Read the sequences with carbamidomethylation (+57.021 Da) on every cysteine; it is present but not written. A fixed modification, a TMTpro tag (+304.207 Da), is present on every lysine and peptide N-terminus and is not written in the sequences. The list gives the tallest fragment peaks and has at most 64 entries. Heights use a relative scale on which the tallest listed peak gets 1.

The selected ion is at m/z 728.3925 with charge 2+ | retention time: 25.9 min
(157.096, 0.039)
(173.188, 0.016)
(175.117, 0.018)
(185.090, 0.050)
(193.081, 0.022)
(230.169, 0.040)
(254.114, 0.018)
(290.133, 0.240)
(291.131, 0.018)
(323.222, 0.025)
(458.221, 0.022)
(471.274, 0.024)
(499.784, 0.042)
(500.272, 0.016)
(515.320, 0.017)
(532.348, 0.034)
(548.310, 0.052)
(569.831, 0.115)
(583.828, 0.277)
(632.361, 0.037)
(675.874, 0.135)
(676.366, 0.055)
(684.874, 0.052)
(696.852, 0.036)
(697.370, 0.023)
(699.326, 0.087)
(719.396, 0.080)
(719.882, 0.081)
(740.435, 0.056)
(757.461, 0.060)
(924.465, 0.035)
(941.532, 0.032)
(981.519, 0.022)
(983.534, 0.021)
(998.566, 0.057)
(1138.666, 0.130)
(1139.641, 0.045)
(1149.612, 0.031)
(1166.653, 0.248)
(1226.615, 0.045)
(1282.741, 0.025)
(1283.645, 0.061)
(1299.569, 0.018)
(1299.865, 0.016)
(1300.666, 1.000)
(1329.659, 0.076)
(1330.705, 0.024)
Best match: ARPQPSGPAPSS (high)
Elemental formula: C56[13C]7H103N17[15N]2O20 | Calculated monoisotopic mass: 1454.7802 Da | Mass error: -6.7 ppm | Intensity explained: 47% | Cleavages seen: 8 of 11 | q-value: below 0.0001
Identified fragments: b9^2+ = 583.828, b9 = 1166.653, y3 = 290.133, b11^2+ = 675.874, y8 = 699.326, p-NH3^2+ = 719.882, p-H2O^2+ = 719.396, b4 = 757.461, b7 = 998.566, b4-NH3 = 740.435, b8^2+ = 548.310, int(PS) = 185.090, b7^2+ = 499.784, int(PS-CO) = 157.096, b10^2+ = 632.361, b2 = 532.348, b6 = 941.532, b9-NH3 = 1149.612, b6^2+ = 471.274, y2 = 193.081, y5 = 458.221, b2-NH3 = 515.320

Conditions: Species listed for the study: Homo sapiens and Bos taurus. Conditions of this sample: strain: Expi293; material: cell line tryptic peptides; treatment: Tris quench. Proteins were subjected to digestion with trypsin. MS2 spectra: HCD, acquired on Orbitrap Ascend.